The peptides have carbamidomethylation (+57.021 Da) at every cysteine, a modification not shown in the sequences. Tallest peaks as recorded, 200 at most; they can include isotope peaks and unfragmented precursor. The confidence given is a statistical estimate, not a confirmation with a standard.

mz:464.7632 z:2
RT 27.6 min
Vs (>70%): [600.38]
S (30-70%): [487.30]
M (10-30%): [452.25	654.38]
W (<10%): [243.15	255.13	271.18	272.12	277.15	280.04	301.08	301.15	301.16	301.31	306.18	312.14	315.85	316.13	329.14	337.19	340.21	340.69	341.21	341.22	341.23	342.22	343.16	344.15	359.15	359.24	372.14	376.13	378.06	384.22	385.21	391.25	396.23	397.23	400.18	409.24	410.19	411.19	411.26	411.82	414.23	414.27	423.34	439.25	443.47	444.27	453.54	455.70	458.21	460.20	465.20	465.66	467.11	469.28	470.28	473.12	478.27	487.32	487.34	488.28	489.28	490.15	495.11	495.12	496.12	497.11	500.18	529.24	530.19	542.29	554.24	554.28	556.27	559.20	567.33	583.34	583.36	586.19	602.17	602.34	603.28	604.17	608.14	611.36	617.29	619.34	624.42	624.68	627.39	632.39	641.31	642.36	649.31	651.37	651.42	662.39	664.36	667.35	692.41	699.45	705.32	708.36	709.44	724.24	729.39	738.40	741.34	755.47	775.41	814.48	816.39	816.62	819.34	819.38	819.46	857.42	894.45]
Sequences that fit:
1. GGDVIQALR [99%]
Molecular formula: C39H69N13O13
Calculated monoisotopic mass: 927.5138 Da
Matched intensity: 38%
Bonds covered: 6 of 8
Taxon: Caulobacter vibrioides
Precursor neutral mass: 927.512 Da
Annotated peaks: 271.18: y2-NH3, 329.14: b4, 341.22: VIQ internal, 341.23: y3-H2O, 359.24: y3, 470.28: y4-NH3, 487.30: y4, 583.36: y5-NH3, 600.38: y5, 641.31: b7, 699.45: y6, 814.48: y7

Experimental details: Species sampled: Caulobacter vibrioides NA1000. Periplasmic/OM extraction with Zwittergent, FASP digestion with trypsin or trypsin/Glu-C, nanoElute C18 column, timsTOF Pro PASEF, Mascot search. Cleaved with trypsin. The instrument in this experiment was timsTOF Pro.